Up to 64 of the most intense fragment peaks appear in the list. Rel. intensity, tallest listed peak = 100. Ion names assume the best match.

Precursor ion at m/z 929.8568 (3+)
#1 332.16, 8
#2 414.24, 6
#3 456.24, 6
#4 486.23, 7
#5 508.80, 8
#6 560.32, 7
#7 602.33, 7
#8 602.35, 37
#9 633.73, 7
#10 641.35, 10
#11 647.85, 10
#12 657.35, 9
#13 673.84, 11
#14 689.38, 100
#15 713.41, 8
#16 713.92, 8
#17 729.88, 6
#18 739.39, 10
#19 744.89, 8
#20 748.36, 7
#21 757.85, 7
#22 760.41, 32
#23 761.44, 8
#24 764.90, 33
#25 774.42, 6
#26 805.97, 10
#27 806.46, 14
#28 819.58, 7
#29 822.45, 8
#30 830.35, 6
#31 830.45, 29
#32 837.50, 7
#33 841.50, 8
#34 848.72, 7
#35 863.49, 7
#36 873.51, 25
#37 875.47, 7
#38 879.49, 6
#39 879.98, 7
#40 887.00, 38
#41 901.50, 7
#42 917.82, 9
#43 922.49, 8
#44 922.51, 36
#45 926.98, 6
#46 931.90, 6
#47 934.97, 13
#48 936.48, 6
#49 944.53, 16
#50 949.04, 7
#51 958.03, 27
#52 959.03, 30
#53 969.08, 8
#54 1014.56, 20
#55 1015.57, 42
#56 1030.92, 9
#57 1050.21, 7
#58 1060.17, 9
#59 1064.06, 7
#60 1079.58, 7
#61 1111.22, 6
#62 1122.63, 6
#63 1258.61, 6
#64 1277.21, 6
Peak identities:
b3 332.16
internal-PGSTL 456.24
y6 602.35
y7 689.38
y8 760.41
y9 873.51
y10 944.53
b10 1014.56
y11 1015.57
y27 2+ 1277.21
Best candidate: AYPLTLGANIGTTTTAILAALASPGSTLK 90%
PTMs: none
Formula: C125H211N31O40
Calculated monoisotopic mass: 2786.5430 Da
Bonds covered: 9 of 28
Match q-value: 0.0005
Precursor neutral mass: 2786.549 Da
Residues the ladder does not order: A1-Y2, L4-I10, G11-L18, P24-K29

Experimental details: Organism(s): Bos taurus. The sample: material: feces; setting: rewilded free-ranging herd, forest and coastal foraging; extract: microbial cell protein, in-gel tryptic digest. Proteins were cut into peptides with trypsin. Note that the instrument was timsTOF Pro.